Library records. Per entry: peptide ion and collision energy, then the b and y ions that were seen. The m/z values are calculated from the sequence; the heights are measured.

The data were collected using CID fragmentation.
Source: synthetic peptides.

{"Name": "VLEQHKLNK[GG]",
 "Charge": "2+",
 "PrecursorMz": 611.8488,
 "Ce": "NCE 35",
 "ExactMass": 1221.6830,
 "mz": [213.16,261.16,342.20,368.21,375.20,377.22,441.25,470.26,481.77,488.28,505.77,562.31,616.38,735.41,753.44,848.50,881.50,962.54,1010.54,1123.62],
 "rel": [27,49,13,2,49,12,2,11,4,60,59,82,7,36,100,32,26,56,38,3],
 "assignment": ["b2+","y1+","b3+","b6++","y2+","y5++","y6++","b4+","b8++","y3+","y7++","y8++","y4+","b6+","y5+","b7+","y6+","b8+","y7+","y8+"]}

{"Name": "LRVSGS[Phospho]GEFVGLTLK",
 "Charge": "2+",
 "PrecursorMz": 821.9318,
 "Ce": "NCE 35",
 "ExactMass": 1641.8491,
 "mz": [260.20,270.19,361.24,369.26,389.25,453.77,456.29,474.33,482.28,507.23,513.31,531.35,556.76,565.78,585.27,594.29,630.42,637.81,641.81,680.31,687.34,692.34,737.33,748.88,765.39,777.49,866.38,906.53,963.55,1013.45,1112.51,1130.55,1169.54,1187.57,1274.60,1282.62,1373.67,1383.67,1496.75],
 "rel": [10,15,35,31,6,9,24,20,12,11,23,81,18,7,20,12,31,11,31,21,57,26,32,50,44,100,27,11,99,26,49,14,21,19,16,31,12,6,9],
 "assignment": ["y2+","b2+","y3+","b3+","y7++","y8++","b4+","y4+","y9++","b9++","b5+","y5+","b10++","y10++","b11++","y11++","y6+","y12++","b12++","b6+","y13++","b13++","b7+","b14++","y14++","y7+","b8+","y8+","y9+","b9+","b10+","y10+","b11+","y11+","y12+","b12+","y13+","b13+","b14+"]}

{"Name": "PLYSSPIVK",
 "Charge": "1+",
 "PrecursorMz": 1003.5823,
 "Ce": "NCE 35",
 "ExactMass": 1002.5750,
 "mz": [359.27,374.21,456.32,461.24,543.35,548.27,630.38,645.32,758.41,793.45,857.48,906.53],
 "rel": [2,17,100,11,20,28,30,13,38,39,70,6],
 "assignment": ["y3+","b3+","y4+","b4+","y5+","b5+","y6+","b6+","b7+","y7+","b8+","y8+"]}

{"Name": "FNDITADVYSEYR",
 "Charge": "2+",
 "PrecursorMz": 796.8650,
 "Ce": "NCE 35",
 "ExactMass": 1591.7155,
 "mz": [262.12,338.18,377.15,467.22,490.23,554.26,591.28,608.80,662.31,717.32,723.33,777.34,816.39,876.41,931.42,1002.45,1039.47,1103.50,1126.51,1216.58,1255.55,1331.61,1418.61],
 "rel": [6,9,26,7,12,30,7,1,9,52,1,7,17,15,42,45,11,100,3,12,4,14,2],
 "assignment": ["b2+","y2+","b3+","y3+","b4+","y4+","b5+","y10++","b6+","y5+","y12++","b7+","y6+","b8+","y7+","y8+","b9+","y9+","b10+","y10+","b11+","y11+","b12+"]}

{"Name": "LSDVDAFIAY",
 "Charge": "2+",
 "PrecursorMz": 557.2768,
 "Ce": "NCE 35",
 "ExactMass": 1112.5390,
 "mz": [182.08,201.12,253.12,366.20,415.22,513.27,530.25,584.31,601.28,699.33,748.35,861.44,913.43,932.47],
 "rel": [44,5,20,17,8,85,22,7,100,10,36,39,7,92],
 "assignment": ["y1+","b2+","y2+","y3+","b4+","y4+","b5+","y5+","b6+","y6+","b7+","b8+","y8+","b9+"]}

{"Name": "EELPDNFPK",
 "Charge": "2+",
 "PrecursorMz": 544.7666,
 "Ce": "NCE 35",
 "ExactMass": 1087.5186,
 "mz": [244.17,259.09,359.18,372.18,391.23,415.72,469.23,505.28,620.30,717.36,830.44,845.37,942.42,959.48],
 "rel": [7,6,67,7,6,18,1,4,13,100,9,3,1,2],
 "assignment": ["y2+","b2+","y6++","b3+","y3+","y7++","b4+","y4+","y5+","y6+","y7+","b7+","b8+","y8+"]}

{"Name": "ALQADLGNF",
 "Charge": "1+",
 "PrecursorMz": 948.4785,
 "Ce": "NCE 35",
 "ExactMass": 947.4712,
 "mz": [280.13,313.19,337.15,384.22,450.23,499.25,565.26,612.34,636.30,669.36,764.36,783.40],
 "rel": [1,4,2,6,7,27,13,82,20,49,29,100],
 "assignment": ["y2+","b3+","y3+","b4+","y4+","b5+","y5+","b6+","y6+","b7+","y7+","b8+"]}

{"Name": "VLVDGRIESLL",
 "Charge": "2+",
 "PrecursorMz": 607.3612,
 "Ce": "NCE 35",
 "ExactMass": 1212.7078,
 "mz": [213.16,245.19,312.23,332.22,394.24,427.26,441.76,451.75,461.26,484.28,485.27,501.28,541.81,557.83,574.34,640.38,730.45,753.46,787.47,882.50,902.49,969.54,1001.56,1082.62,1114.65],
 "rel": [12,6,4,6,1,7,2,1,10,12,21,35,100,13,10,5,8,11,17,30,24,20,47,13,2],
 "assignment": ["b2+","y2+","b3+","y3+","y7++","b4+","b8++","y8++","y4+","b5+","b9++","y9++","b10++","y10++","y5+","b6+","y6+","b7+","y7+","b8+","y8+","b9+","y9+","b10+","y10+"]}

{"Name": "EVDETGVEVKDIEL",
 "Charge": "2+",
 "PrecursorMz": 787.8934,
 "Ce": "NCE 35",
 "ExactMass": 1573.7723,
 "mz": [261.14,344.15,472.77,473.19,489.26,574.24,601.28,616.32,617.35,631.26,657.82,673.84,716.42,722.35,730.33,845.46,859.37,944.53,958.44,1001.55,1086.53,1102.60,1201.56,1231.64,1314.64,1346.67,1443.68],
 "rel": [5,1,3,3,2,5,9,2,35,7,14,4,16,100,22,36,12,6,24,19,5,10,11,2,57,6,3],
 "assignment": ["y2+","b3+","y8++","b4+","y4+","b5+","b11++","y11++","y5+","b6+","b12++","y12++","y6+","b13++","b7+","y7+","b8+","y8+","b9+","y9+","b10+","y10+","b11+","y11+","b12+","y12+","b13+"]}

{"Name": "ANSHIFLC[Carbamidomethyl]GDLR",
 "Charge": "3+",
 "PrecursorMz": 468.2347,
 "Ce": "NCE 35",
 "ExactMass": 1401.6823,
 "mz": [186.09,288.20,310.64,335.67,367.19,392.21,403.23,410.18,440.72,460.25,497.26,500.74,523.26,558.25,565.79,609.31,614.79,620.28,666.33,670.33,733.37,783.41],
 "rel": [2,32,43,4,22,29,8,2,8,100,2,3,5,25,2,17,2,67,11,19,7,25],
 "assignment": ["b2+","y2+","y5++","b6++","y6++","b7++","y3+","b4+","y7++","y4+","y8++","b9++","b5+","b10++","y9++","y10++","b11++","y5+","y11++","b6+","y6+","b7+"]}

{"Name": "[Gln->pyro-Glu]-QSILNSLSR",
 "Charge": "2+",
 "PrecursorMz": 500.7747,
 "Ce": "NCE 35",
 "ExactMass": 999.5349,
 "mz": [175.12,199.07,231.64,262.15,288.66,312.16,345.20,375.24,401.74,425.24,445.26,462.27,539.28,576.31,626.31,689.39,739.40,826.43],
 "rel": [16,4,2,43,5,13,5,23,15,62,9,100,50,81,23,27,10,11],
 "assignment": ["y1+","b2+","y4++","y2+","y5++","b3+","y6++","y3+","y7++","b4+","y8++","y4+","b5+","y5+","b6+","y6+","b7+","b8+"]}

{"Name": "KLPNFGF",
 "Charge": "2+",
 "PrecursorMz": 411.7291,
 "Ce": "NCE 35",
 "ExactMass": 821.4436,
 "mz": [166.09,223.11,242.19,329.19,339.24,370.18,453.28,484.22,581.27,600.35,657.37],
 "rel": [16,9,56,9,6,8,8,10,100,12,30],
 "assignment": ["y1+","y2+","b2+","b6++","b3+","y3+","b4+","y4+","y5+","b5+","b6+"]}

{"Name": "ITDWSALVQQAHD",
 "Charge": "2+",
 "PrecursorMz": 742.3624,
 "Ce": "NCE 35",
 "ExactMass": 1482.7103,
 "mz": [271.10,330.17,342.14,441.23,470.20,484.74,516.25,577.78,598.26,603.28,635.30,674.31,675.84,685.82,697.33,787.40,810.41,881.45,886.47,968.48,1014.53,1142.58,1154.56,1213.62,1269.59],
 "rel": [8,8,13,3,30,3,10,7,89,61,15,38,77,36,100,28,48,39,48,48,25,8,18,13,13],
 "assignment": ["y2+","b3+","y3+","y8++","y4+","y9++","b4+","y10++","y5+","b5+","y11++","b6+","b12++","y12++","y6+","b7+","y7+","y8+","b8+","y9+","b9+","b10+","y10+","b11+","y11+"]}